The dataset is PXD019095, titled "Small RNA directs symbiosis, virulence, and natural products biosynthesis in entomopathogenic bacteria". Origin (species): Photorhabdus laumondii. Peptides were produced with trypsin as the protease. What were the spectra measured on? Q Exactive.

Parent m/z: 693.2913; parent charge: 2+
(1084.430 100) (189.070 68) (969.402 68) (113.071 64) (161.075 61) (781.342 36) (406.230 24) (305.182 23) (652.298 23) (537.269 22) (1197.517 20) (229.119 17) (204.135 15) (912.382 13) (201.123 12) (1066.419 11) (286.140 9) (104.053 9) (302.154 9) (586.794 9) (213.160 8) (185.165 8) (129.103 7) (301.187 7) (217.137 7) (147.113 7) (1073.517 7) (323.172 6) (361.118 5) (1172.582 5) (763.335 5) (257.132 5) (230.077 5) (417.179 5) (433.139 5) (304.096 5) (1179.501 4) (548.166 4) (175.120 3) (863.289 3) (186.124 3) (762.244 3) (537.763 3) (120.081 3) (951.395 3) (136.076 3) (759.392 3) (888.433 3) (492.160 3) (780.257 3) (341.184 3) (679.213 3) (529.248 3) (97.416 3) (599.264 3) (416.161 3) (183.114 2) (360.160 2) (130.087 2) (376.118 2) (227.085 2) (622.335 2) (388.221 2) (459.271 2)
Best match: GMIDGMEDMTTGK (secure, 99%)
Elemental formula: C54H92N14O22S3; Theoretical neutral mass: 1384.5673 Da; Mass error: +0.6 ppm; Explained intensity: 75%; Cleavages seen: 11 of 12; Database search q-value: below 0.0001; Neutral mass: 1384.568 Da; Residues whose order the peaks leave open: G1-M2
Peak annotations:
147.113: y1
204.135: y2
305.182: y3
406.230: y4
537.269: y5
652.298: y6
781.342: y7
912.382: y8
969.402: y9
1084.430: y10
1197.517: y11
599.264: y11++
189.070: b2
302.154: b3
417.179: b4
129.103: y1-H2O
130.087: y1-NH3
186.124: y2-H2O
388.221: y4-H2O
763.335: y7-H2O
951.395: y9-H2O
1066.419: y10-H2O
1179.501: y11-H2O
161.075: a2
201.123: int. ID-CO
229.119: int. ID
286.140: int. IDG
304.096: int. DGM
360.160: int. MID
376.118: int. MED
433.139: int. DGME
104.053: immonium M